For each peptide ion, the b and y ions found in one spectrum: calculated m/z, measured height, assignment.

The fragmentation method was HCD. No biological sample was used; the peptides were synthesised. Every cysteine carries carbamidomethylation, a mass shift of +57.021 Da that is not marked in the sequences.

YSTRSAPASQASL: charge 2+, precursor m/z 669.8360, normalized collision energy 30
132.102 = 53.0 (y1) | 219.134 = 90.0 (y2) | 251.103 = 9.0 (b2) | 290.171 = 24.0 (y3)
382.190 = 21.0 (b7++) | 417.709 = 32.0 (b8++) | 461.225 = 38.0 (b9++) | 508.251 = 27.0 (b4)
525.254 = 54.0 (b10++) | 560.773 = 50.0 (b11++) | 595.283 = 39.0 (b5) | 604.289 = 11.0 (b12++)
666.321 = 100.0 (b6) | 673.352 = 33.0 (y7) | 834.410 = 82.0 (b8) | 921.442 = 55.0 (b9)
1049.501 = 67.0 (b10) | 1120.538 = 50.0 (b11)

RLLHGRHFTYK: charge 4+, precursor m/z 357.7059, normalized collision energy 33
147.113 = 55.0 (y1) | 260.671 = 14.0 (b4++) | 270.192 = 83.0 (b2) | 289.182 = 2.0 (b5++)
290.844 = 15.0 (b7+++) | 310.176 = 34.0 (y2) | 339.867 = 8.0 (b8+++) | 348.179 = 2.0 (y5++)
349.182 = 8.0 (y8+++) | 367.233 = 69.0 (b6++) | 373.549 = 5.0 (b9+++) | 383.277 = 100.0 (b3)
411.224 = 20.0 (y3) | 426.230 = 2.0 (y6++) | 427.904 = 3.0 (b10+++) | 435.762 = 97.0 (b7++)
454.741 = 26.0 (y7++) | 509.296 = 21.0 (b8++) | 520.335 = 9.0 (b4) | 523.270 = 15.0 (y8++)
558.292 = 6.0 (y4) | 559.820 = 8.0 (b9++) | 577.357 = 11.0 (b5) | 695.351 = 2.0 (y5)
733.458 = 18.0 (b6) | 908.474 = 6.0 (y7)

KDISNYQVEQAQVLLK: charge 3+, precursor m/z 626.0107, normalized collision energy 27
147.113 = 25.0 (y1) | 244.129 = 4.0 (b2) | 260.197 = 25.0 (y2) | 300.708 = 1.0 (y5++)
336.226 = 2.0 (y6++) | 357.213 = 21.0 (b3) | 361.179 = 25.0 (b6++) | 373.281 = 23.0 (y3)
400.255 = 7.0 (y7++) | 425.209 = 33.0 (b7++) | 444.245 = 7.0 (b4) | 464.777 = 5.0 (y8++)
472.349 = 20.0 (y4) | 474.743 = 13.0 (b8++) | 514.311 = 4.0 (y9++) | 539.264 = 9.0 (b9++)
558.288 = 56.0 (b5) | 578.340 = 3.0 (y10++) | 600.408 = 31.0 (y5) | 603.293 = 6.0 (b10++)
638.812 = 8.0 (b11++) | 659.872 = 2.0 (y11++) | 671.445 = 74.0 (y6) | 702.841 = 7.0 (b12++)
721.352 = 45.0 (b6) | 752.376 = 10.0 (b13++) | 799.504 = 90.0 (y7) | 808.918 = 2.0 (b14++)
849.410 = 90.0 (b7) | 928.546 = 100.0 (y8) | 948.479 = 43.0 (b8) | 1027.615 = 56.0 (y9)
1077.521 = 13.0 (b9) | 1155.673 = 4.0 (y10) | 1205.580 = 3.0 (b10) | 1276.617 = 2.0 (b11)

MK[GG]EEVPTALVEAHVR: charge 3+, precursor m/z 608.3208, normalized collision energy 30
175.119 = 13.0 (y1) | 206.127 = 2.0 (y3++) | 241.645 = 3.0 (y4++) | 274.187 = 6.0 (y2)
306.167 = 5.0 (y5++) | 355.701 = 18.0 (y6++) | 366.173 = 1.0 (b5++) | 374.186 = 13.0 (b2)
411.246 = 17.0 (y3) | 412.243 = 15.0 (y7++) | 414.700 = 5.0 (b6++) | 447.761 = 8.0 (y8++)
465.223 = 8.0 (b7++) | 482.283 = 39.0 (y4) | 498.285 = 2.0 (y9++) | 500.742 = 9.0 (b8++)
546.812 = 49.0 (y10++) | 557.284 = 10.0 (b9++) | 596.346 = 8.0 (y11++) | 606.818 = 2.0 (b10++)
611.326 = 100.0 (y5) | 632.271 = 10.0 (b4) | 710.394 = 90.0 (y6) | 725.388 = 7.0 (y13++)
731.339 = 54.0 (b5) | 823.478 = 36.0 (y7) | 846.457 = 4.0 (y14++) | 894.516 = 27.0 (y8)
929.440 = 8.0 (b7) | 995.563 = 15.0 (y9) | 1000.477 = 32.0 (b8) | 1092.616 = 19.0 (y10)
1113.561 = 10.0 (b9)

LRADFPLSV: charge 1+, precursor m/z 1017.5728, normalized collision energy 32
205.118 = 2.0 (y2) | 270.192 = 7.0 (b2) | 318.202 = 2.0 (y3) | 341.230 = 2.0 (b3)
415.255 = 23.0 (y4) | 456.257 = 100.0 (b4) | 562.324 = 4.0 (y5) | 603.325 = 29.0 (b5)
700.378 = 2.0 (b6) | 813.462 = 4.0 (b7) | 900.494 = 8.0 (b8)